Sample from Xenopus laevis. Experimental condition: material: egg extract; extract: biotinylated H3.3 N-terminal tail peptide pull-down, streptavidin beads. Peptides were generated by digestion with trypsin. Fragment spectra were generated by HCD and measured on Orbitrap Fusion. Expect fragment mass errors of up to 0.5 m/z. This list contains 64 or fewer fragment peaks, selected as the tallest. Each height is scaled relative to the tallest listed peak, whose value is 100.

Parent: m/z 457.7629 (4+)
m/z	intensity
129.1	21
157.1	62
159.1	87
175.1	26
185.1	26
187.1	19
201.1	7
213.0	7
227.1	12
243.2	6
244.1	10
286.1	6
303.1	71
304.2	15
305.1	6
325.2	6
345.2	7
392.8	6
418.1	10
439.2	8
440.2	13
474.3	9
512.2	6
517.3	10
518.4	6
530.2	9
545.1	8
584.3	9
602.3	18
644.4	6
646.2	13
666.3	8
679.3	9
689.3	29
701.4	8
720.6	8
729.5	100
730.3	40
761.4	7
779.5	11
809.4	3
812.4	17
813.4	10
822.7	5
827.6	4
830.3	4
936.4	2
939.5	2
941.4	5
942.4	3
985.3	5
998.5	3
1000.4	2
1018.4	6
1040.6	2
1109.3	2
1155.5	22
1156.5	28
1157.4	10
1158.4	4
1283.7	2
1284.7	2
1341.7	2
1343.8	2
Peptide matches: {"ALSVGLLRGSIDEVDKR": "99%"}
Mods: none
Chemical formula: C78H138N24O26
Mass error: +0.6 ppm
Intensity explained: 45%
Bonds covered: 10 of 16
Observed mass: 1827.022 Da
Ion assignments: a2 or y1-H2O = 157.1 | y1 = 175.1 | b2 = 185.1 | a3 = 244.1 | y2-NH3 = 286.1 | y2 = 303.1 | y3 = 418.1 | y4 = 517.3 | y11^2 = 644.4 | y5 = 646.2 | y13^2 = 729.5 | y6 = 761.4 | y15^2 = 822.7 | b16^2 = 827.6 | b10-H2O = 936.4 | y9-H2O = 1000.4 | y9 = 1018.4 | y10-H2O = 1156.5 | y10-H2O iso1 = 1157.4